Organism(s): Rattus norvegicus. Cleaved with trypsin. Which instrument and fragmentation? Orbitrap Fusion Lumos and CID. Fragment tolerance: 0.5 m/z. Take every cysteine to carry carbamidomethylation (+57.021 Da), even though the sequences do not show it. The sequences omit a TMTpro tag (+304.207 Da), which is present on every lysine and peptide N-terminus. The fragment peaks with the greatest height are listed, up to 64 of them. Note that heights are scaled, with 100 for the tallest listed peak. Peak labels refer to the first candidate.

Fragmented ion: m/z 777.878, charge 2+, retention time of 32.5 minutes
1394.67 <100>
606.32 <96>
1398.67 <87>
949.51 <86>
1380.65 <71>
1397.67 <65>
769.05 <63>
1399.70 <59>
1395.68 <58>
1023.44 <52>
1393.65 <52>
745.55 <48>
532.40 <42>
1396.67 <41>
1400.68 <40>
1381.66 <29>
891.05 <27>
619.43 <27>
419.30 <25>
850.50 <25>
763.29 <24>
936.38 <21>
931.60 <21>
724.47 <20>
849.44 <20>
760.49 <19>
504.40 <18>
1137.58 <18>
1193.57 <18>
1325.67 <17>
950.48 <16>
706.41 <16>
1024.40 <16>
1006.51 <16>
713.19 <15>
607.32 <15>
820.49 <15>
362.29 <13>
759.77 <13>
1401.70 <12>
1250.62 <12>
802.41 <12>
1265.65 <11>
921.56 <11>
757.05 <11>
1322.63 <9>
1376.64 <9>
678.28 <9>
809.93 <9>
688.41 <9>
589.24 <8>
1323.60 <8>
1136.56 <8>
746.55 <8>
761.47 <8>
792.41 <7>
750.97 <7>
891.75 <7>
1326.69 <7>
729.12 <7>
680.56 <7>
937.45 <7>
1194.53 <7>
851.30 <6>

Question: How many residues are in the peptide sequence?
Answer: Length: 13 residues.

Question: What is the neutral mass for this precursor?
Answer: (m/z − 1.00728) × 2 = 1553.741 Da.

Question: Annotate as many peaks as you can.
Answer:
- y5, 606.32
- y7, 792.41
- y8, 849.44
- y9, 936.38
- y10, 1023.44
- y11, 1136.56
- y12, 1193.57
- b1, 362.29
- b2, 419.30
- b3, 532.40
- b4, 619.43
- b5, 706.41
- b7, 820.49
- b8, 949.51
- b9, 1006.51
- b10, 1137.58
- b11, 1265.65
- b12, 1380.65
- y5-NH3, 589.24
- b5-H2O, 688.41
- b7-H2O, 802.41
- b8-H2O, 931.60
- a3, 504.40
- a8, 921.56
- p-H2O^2+, 769.05
- y5 13C, 607.32
- y9 13C, 937.45
- b8 13C, 950.48
- y10 13C, 1024.40
- y12 13C, 1194.53
- b12 13C, 1381.66

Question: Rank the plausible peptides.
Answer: GGISSGGEGMQDR (prob. 0.99)

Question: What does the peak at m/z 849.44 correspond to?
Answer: Identity of m/z 849.44: y8 - the last 8 residues (GGEGMQDR), charge 1+.

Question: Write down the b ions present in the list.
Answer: b1, b2, b3, b4, b5, b7, b8, b9, b10, b11 and b12.

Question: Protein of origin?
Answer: A-kinase anchor protein 8 (Akap8, Q63014), residues 110 to 122.

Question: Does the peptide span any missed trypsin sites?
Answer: Count: 0.